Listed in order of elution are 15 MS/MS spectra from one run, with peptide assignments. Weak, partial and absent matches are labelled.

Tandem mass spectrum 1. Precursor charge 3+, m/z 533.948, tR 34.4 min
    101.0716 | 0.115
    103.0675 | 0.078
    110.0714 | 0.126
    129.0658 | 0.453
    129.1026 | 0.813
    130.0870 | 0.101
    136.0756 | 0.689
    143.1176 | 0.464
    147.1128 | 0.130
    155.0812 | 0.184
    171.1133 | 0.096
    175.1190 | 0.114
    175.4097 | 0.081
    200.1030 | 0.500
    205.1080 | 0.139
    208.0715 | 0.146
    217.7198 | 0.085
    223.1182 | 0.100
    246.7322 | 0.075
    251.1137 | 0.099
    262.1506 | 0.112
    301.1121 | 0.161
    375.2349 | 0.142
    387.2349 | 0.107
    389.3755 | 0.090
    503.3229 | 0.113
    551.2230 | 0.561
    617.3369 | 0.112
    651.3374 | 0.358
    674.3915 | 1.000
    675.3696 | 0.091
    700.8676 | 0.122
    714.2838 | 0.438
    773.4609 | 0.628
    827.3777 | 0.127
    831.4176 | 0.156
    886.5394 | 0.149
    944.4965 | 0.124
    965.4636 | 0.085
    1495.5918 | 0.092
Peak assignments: y1 175.12, y2 262.15, y3 375.23, y4 503.32, y6 674.39, y7 773.46, y7(2+) 387.23, y8 886.54, y12(2+) 675.37, b2 251.11, b5 551.22, b6 714.28, b7 827.38, a2 223.12, int. GQD 301.11, imm. Q 101.07, imm. H 110.07, imm. Y 136.08
Interpretation: (+26)-SHGQDYLVGNKLSR
Reliability: 80%
Alternative assignments: none

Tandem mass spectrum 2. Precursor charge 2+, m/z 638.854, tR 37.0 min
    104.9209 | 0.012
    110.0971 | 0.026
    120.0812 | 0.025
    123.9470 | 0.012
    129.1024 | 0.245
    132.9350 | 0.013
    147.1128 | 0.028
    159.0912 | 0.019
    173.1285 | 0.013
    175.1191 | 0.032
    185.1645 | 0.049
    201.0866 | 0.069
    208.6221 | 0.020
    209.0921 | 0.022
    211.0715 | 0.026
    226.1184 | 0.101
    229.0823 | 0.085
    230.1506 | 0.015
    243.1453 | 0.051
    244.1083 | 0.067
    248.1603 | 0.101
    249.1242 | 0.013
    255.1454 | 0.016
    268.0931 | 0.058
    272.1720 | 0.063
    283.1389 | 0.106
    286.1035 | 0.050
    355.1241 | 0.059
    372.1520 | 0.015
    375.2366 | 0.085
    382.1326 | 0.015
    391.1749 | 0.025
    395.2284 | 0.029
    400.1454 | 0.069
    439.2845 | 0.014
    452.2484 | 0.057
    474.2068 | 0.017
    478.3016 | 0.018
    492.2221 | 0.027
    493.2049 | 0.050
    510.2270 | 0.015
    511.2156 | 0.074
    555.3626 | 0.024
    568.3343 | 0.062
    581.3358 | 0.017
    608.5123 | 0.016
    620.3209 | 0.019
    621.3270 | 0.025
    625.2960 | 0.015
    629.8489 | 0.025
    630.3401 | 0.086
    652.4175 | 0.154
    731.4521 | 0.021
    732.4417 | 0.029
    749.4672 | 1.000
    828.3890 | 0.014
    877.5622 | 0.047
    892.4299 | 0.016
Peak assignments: y1 175.12, y2 272.17, y5 555.36, y6 652.42, y7 749.47, y7(2+) 375.24, y8 877.56, y8(2+) 439.28, y11(2+) 568.33, b2 229.08, b3 286.10, b4 400.15, b6 625.30, y2-NH3 255.15, y7-NH3 732.44, b2-H2O 211.07, b3-H2O 268.09, b4-H2O 382.13, b5-H2O 510.23, b5-NH3 511.22, a2 201.09, a4 372.15, prec-H2O(2+) 629.85, prec-NH3(2+) 630.34, int. NK 243.15, int. PPGLL 478.30
Interpretation: (+26)-DSGNKPPGLLPR
Reliability: 90%
Alternative assignments: none

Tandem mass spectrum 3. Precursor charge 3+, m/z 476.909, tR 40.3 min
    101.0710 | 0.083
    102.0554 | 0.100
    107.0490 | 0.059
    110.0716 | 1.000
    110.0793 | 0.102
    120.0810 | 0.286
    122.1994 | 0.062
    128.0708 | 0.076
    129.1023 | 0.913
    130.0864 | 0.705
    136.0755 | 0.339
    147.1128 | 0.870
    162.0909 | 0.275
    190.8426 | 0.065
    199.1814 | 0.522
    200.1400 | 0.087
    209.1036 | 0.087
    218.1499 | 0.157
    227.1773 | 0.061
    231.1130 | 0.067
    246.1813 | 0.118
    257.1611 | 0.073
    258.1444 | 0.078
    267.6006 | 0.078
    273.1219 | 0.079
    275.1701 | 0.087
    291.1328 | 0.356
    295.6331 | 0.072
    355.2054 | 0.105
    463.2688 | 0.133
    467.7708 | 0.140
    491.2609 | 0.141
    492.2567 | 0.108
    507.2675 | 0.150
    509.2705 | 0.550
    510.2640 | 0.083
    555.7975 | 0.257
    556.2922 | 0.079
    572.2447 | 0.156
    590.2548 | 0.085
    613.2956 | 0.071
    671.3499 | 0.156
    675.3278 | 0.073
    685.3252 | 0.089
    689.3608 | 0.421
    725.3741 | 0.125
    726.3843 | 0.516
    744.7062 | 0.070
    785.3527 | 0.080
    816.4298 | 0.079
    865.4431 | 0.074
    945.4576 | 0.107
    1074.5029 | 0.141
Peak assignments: y1 147.11, y2 218.15, y3 355.21, y5 613.30, y6 726.38, y9(2+) 555.80, b4 590.25, b4(2+) 295.63, b6 816.43, b7 945.46, b8 1074.50, y1-H2O 129.10, y1-NH3 130.09, y2-H2O 200.14, b4-H2O 572.24, b5-H2O 685.33, a1 128.07, a2 291.13, int. LL-CO 199.18, int. HA 209.10, int. LL 227.18, imm. E 102.06, imm. H 110.07, imm. Y 136.08
Interpretation: (+26)-EYDRLLEEHAK
Reliability: 85%
Alternative assignments: none

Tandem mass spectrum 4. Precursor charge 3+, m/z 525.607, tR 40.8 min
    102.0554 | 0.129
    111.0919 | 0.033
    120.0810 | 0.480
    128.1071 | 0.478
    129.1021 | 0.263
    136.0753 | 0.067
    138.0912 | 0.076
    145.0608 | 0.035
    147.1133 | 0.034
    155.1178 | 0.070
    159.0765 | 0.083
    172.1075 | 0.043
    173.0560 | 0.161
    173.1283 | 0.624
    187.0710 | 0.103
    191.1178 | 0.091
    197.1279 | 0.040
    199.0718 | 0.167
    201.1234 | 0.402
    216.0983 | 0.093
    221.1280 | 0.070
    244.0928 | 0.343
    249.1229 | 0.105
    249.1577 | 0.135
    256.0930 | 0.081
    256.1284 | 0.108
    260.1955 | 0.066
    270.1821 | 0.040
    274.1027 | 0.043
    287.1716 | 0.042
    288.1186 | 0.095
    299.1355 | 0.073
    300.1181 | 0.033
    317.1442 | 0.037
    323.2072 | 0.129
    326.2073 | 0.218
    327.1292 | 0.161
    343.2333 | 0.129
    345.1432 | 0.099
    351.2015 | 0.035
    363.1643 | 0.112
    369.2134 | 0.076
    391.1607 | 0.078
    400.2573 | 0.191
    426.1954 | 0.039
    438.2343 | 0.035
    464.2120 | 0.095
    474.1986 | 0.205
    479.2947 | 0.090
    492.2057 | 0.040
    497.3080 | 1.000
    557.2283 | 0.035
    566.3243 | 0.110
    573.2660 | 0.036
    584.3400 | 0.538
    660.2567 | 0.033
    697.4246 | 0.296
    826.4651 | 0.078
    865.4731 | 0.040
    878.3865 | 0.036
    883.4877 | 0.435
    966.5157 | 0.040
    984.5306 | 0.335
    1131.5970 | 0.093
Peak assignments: y1 147.11, y3 351.20, y4 479.29, y5 566.32, b2 187.07, b4 474.20, y1-H2O 129.10, a1 102.06, a2 159.08, imm. F 120.08
Interpretation: EGWTAAHIAASKGFK via the M+1 peak
Reliability: 35%
Alternative assignments: none

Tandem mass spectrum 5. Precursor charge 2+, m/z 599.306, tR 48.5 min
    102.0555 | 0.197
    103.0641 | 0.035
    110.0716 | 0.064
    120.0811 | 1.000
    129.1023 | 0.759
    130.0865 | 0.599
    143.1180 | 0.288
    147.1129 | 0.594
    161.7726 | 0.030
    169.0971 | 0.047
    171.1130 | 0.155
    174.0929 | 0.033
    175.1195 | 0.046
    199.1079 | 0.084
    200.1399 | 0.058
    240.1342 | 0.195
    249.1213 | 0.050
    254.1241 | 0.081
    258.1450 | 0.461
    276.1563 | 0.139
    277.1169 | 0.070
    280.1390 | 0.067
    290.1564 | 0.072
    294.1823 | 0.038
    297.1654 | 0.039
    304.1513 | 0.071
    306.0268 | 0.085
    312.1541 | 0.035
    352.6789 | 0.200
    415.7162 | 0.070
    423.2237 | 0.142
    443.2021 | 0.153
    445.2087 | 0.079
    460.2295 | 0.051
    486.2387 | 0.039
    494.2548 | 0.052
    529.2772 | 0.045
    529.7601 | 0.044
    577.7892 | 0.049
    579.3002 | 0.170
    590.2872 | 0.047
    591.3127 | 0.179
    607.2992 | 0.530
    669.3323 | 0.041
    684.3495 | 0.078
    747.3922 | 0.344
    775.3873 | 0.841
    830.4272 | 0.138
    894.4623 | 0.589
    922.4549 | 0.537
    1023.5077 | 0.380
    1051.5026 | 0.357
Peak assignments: y1 147.11, y2 276.16, y3 423.22, y4 494.25, y5 591.31, y8(2+) 529.28, b2 297.17, b3 460.23, b4 607.30, b4(2+) 304.15, b5(2+) 352.68, b6 775.39, b7 922.45, b8 1051.50, y1-H2O 129.10, y1-NH3 130.09, y2-H2O 258.15, b2-NH3 280.14, b3-NH3 443.20, a4 579.30, a6 747.39, a7 894.46, a8 1023.51, int. PA 169.10, int. FE-CO 249.12, int. FE 277.12, int. PAFE 445.21, imm. E 102.06, imm. F 120.08
Interpretation: (+26)-NRYFPAFEK
Reliability: 85%
Alternative assignments: none

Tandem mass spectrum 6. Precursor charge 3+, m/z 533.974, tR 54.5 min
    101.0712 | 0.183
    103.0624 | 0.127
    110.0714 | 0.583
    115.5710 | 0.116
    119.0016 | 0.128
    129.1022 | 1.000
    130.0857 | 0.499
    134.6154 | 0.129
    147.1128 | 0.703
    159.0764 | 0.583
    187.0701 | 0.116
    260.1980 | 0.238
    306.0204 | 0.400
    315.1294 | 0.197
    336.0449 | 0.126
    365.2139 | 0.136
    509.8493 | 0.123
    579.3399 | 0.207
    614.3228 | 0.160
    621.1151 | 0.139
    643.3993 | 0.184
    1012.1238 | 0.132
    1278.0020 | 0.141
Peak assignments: y1 147.11, y2 260.20, y10(2+) 579.34, y11(2+) 643.40, b2 187.07, b3 315.13, b11(2+) 614.32, y1-H2O 129.10, y1-NH3 130.09, a2 159.08, imm. Q 101.07
Interpretation: N(deam)AQKIDREISAILK
Reliability: 85%
Alternative assignments: none

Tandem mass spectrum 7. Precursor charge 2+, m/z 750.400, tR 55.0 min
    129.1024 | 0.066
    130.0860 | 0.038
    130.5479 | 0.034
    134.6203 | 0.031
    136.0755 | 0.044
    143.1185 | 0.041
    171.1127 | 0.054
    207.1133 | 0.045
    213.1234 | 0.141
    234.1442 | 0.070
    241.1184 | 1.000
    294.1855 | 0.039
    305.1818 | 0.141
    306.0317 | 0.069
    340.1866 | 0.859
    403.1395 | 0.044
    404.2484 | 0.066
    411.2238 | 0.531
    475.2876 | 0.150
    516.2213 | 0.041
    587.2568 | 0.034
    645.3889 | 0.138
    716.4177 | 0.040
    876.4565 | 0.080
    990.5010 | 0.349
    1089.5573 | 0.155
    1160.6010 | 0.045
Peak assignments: y2 234.14, y3 305.18, y4 404.25, y5 475.29, y7 645.39, y8 716.42, y9 876.46, y10 990.50, y11 1089.56, y12 1160.60, b2 241.12, b3 340.19, b4 411.22, y1-H2O 129.10, y1-NH3 130.09, a2 213.12, int. VA-CO 143.12, int. VA 171.11, int. NC(cam)AG 403.14
Interpretation: (+26)-VDVAVNC(cam)AGIAVASK
Reliability: 90%
Alternative assignments: none

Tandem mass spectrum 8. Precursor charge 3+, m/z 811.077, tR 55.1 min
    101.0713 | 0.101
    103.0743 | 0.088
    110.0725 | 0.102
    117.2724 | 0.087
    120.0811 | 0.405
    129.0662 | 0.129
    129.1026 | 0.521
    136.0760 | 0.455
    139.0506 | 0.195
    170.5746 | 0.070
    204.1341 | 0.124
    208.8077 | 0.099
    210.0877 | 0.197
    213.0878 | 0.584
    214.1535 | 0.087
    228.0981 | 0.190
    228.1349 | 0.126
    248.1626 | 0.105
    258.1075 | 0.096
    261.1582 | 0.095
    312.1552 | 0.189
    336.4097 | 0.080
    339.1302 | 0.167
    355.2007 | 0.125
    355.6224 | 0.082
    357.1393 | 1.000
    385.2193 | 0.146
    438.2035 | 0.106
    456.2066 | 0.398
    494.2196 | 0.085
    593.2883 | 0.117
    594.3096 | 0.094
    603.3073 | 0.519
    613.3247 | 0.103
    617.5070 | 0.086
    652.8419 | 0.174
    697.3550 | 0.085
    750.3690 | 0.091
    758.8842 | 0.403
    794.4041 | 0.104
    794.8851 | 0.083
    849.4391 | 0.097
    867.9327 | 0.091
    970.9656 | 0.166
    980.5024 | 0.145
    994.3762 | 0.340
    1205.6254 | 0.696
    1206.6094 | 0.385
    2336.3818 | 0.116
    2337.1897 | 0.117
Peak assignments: y2 248.16, y3 385.22, y5 613.32, y8 980.50, y10 1205.63, y10(2+) 603.31, y11(2+) 652.84, y13(2+) 758.88, y14(2+) 794.40, y15(2+) 867.93, b3 228.10, b4 357.14, b5 456.21, b7 697.36, y1-H2O 129.10, y10-H2O(2+) 594.31, y13-NH3(2+) 750.37, b2-H2O 139.05, b3-H2O 210.09, b4-H2O 339.13, b5-H2O 438.20, a2 129.07, int. PD 213.09, int. VQ 228.13, int. GAE 258.11, int. IF 261.16, int. PDV 312.16, int. PQMH 494.22, int. PQMHV 593.29, imm. Q 101.07, imm. H 110.07, imm. F 120.08
Interpretation: (ac)-GGAEVQIFAPDVPQMHVIDHTK
Reliability: 70%
Alternative assignments: none

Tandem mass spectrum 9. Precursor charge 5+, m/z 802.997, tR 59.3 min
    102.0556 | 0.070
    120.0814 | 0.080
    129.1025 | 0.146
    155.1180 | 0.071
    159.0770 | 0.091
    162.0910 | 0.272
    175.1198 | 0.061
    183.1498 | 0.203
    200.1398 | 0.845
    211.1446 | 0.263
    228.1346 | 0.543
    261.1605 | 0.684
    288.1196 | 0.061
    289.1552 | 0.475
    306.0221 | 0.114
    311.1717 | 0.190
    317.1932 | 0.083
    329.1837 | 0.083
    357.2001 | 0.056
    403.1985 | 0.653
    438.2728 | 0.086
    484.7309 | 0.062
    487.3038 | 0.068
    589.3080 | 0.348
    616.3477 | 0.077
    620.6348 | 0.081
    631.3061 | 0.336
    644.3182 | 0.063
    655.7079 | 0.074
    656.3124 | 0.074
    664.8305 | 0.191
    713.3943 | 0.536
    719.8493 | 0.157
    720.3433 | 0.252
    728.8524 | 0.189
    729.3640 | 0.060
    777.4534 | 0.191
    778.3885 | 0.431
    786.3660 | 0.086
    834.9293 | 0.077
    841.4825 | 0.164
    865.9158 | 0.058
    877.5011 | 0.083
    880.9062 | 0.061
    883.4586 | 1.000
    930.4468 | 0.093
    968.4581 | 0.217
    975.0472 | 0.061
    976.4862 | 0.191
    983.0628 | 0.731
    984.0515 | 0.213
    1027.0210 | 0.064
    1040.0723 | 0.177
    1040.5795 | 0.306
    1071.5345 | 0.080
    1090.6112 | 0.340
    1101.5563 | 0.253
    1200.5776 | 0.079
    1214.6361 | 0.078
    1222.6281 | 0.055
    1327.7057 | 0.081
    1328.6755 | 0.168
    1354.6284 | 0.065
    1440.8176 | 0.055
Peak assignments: y1 175.12, y3 317.19, y5 487.30, y6 616.35, y7 713.39, y7(2+) 357.20, y8 841.48, y10 1071.53, y11 1200.58, y12(2+) 664.83, y13(2+) 728.85, y15(2+) 834.93, y16(2+) 883.46, y16(3+) 589.31, y18(2+) 976.49, y19(2+) 1027.02, b2 289.16, b3 403.20, b5 631.31, b6 778.39, b16(2+) 930.45, b16(3+) 620.63, y12-NH3(2+) 656.31, y13-H2O(2+) 719.85, y13-NH3(2+) 720.34, a2 261.16, int. TG 159.08, int. PL-CO 183.15, int. NL-CO 200.14, int. PL 211.14, int. NL 228.13, int. TGE 288.12, int. PLVQ 438.27, imm. E 102.06, imm. F 120.08
Interpretation: (+26)-VYNLDFNPPHVHGIDDVTGEPLVQQEDDKPEAVAAR
Reliability: 90%
Alternative assignments: none

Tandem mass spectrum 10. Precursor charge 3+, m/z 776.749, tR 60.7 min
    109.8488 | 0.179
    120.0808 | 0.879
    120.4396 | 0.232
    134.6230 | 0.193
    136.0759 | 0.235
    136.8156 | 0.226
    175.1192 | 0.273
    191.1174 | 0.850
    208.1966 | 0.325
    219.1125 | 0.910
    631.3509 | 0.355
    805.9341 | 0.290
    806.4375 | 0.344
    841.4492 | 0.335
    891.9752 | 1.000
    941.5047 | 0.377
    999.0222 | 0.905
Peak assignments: y1 175.12, y6 631.35, y15(2+) 805.93, y16(2+) 841.45, y17(2+) 891.98, y18(2+) 941.50, y19(2+) 999.02, b2 219.11, a2 191.12, imm. F 120.08, y15(2+) M+1 806.44
Interpretation: AFIDVTAAAENIRLPN(deam)AGTQVR
Reliability: 80%
Alternative assignments: AFIDVTAAAEN(deam)IRLPNAGTQVR, 10%
These differ only in where the modification sits.

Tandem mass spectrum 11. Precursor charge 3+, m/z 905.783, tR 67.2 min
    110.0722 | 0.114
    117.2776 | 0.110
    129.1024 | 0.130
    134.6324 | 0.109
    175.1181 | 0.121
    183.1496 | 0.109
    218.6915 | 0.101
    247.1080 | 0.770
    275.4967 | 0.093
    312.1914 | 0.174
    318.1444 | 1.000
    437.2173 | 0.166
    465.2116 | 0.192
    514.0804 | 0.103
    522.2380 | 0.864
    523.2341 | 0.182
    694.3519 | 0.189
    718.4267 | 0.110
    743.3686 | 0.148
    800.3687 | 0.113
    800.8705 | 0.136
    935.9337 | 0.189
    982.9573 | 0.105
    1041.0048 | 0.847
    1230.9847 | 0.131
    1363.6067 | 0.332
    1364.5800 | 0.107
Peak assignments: y1 175.12, y6 694.35, y12 1363.61, y14(2+) 800.37, y17(2+) 935.93, y19(2+) 1041.00, b2 247.11, b3 318.14, b4 465.21, b5 522.24, a4 437.22, int. PIT 312.19, imm. H 110.07, y14(2+) M+1 800.87
Interpretation: (+26)-YGAFGLPITVAHVDGQTHMLFGSDR
Reliability: 40%
Alternative assignments: none

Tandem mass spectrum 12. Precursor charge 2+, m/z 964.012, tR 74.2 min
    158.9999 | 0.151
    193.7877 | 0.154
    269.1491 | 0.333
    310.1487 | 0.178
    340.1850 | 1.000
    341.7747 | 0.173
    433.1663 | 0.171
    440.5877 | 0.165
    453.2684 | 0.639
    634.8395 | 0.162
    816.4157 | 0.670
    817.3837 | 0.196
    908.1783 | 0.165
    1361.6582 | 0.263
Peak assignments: y7 816.42, y12 1361.66, b2 269.15, b3 340.19, b4 453.27
Interpretation: (+26)-ELAILLGM(ox)LDPAEKDEK
Reliability: 40%
Alternative assignments: none

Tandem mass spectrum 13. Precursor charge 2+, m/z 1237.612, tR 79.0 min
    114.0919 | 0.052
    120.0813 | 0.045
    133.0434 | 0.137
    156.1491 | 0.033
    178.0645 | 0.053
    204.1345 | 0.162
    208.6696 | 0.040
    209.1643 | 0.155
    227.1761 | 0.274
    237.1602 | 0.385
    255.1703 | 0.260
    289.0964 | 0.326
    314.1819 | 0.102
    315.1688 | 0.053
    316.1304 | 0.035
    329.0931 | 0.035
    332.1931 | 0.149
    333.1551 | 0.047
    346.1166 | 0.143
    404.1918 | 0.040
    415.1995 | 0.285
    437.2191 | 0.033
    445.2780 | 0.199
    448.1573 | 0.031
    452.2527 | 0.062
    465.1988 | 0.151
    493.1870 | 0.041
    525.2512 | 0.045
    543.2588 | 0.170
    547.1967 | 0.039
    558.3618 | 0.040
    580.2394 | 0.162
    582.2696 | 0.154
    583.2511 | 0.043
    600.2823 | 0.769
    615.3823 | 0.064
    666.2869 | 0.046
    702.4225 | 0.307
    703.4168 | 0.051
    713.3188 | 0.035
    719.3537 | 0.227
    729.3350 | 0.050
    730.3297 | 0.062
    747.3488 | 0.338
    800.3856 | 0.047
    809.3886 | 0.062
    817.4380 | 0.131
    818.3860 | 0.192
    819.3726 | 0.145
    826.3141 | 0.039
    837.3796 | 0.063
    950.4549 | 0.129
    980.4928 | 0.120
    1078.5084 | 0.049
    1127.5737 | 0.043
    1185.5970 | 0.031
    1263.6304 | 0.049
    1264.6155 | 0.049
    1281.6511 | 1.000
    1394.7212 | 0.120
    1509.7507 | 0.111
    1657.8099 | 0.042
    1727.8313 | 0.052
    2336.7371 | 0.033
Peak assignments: y2 204.13, y3 332.19, y4 445.28, y5 558.36, y6 615.38, y7 702.42, y8 817.44, y9 980.49, y10 1127.57, y12 1281.65, y13 1394.72, y14 1509.75, b2 255.17, b3 415.20, b4 543.26, b5 600.28, b6 747.35, b7 818.39, y3-H2O 314.18, y3-NH3 315.17, y12-H2O 1263.63, y12-NH3 1264.62, b2-H2O 237.16, b4-H2O 525.25, b5-H2O 582.27, b5-NH3 583.25, b6-H2O 729.34, b6-NH3 730.33, b7-H2O 800.39, a1 114.09, a2 227.18, a6 719.35, int. C(cam)Q 289.10, int. QGF 333.16, int. C(cam)QG 346.12, int. QGFA 404.19, int. C(cam)QGF 493.19, int. PGFYD 580.24, imm. F 120.08, imm. C(cam) 133.04
Interpretation: (ac)-VLC(cam)QGFAFDIPGFYDSGLLQGK
Reliability: 80%
Alternative assignments: none

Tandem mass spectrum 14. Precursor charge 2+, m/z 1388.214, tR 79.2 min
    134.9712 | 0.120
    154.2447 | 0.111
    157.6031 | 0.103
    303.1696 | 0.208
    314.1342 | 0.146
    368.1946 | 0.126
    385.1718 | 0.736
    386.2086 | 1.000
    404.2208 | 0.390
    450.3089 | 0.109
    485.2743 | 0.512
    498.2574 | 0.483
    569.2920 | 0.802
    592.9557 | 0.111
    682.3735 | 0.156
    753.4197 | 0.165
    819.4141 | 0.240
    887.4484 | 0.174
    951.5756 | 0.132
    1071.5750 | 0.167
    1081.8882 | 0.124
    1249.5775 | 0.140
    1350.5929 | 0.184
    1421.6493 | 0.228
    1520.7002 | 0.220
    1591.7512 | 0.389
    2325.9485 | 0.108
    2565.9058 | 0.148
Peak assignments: y7 819.41, y10 1249.58, y11 1350.59, y12 1421.65, y13 1520.70, y14 1591.75, b2 303.17, b3 404.22, b8 887.45, b10 1071.58, b3-H2O 386.21, b4-H2O 485.27, int. PSE 314.13, int. PSEA 385.17, int. PSEAL 498.26, int. PSEALA 569.29
Interpretation: (ac)-LFTVPSEALAIAVATEWDSQQDTIK
Reliability: 40%
Alternative assignments: none

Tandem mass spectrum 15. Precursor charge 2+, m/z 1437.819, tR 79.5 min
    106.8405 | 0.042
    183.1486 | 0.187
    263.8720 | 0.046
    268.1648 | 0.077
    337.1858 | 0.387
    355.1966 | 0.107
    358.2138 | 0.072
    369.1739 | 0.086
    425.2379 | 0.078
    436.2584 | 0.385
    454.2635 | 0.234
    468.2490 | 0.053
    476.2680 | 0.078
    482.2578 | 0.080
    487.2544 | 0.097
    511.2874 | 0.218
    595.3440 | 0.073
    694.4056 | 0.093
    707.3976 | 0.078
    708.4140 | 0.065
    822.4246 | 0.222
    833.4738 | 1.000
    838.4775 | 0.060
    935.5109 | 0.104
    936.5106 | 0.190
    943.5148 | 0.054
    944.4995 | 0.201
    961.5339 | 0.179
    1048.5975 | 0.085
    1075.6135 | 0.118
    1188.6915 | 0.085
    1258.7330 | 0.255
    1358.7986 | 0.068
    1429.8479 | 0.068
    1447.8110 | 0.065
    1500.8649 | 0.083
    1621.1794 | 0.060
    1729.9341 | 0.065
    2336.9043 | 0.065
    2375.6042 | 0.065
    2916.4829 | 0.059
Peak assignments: y4 476.27, y7 833.47, y8 961.53, y11 1258.73, b3 268.16, b4 355.20, b5 454.26, b6 511.29, b8 707.40, b9 822.42, b10 935.51, b11 1048.60, y8-H2O 943.51, y8-NH3 944.50, y20-H2O(2+) 1075.61, b4-H2O 337.19, b5-H2O 436.26, a2 183.15, int. GPVD 369.17, int. PVDL 425.24, int. PFLE 487.25
Interpretation: (+26)-ALGSVGPVDLLVNNAAVALLQPFLEVTK
Reliability: 40%
Alternative assignments: none

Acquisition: Derived from Homo sapiens. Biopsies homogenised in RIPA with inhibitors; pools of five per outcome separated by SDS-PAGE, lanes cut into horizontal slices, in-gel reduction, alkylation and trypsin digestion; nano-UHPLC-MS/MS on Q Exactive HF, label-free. Protease for the digest: trypsin. MS used: Q Exactive HF.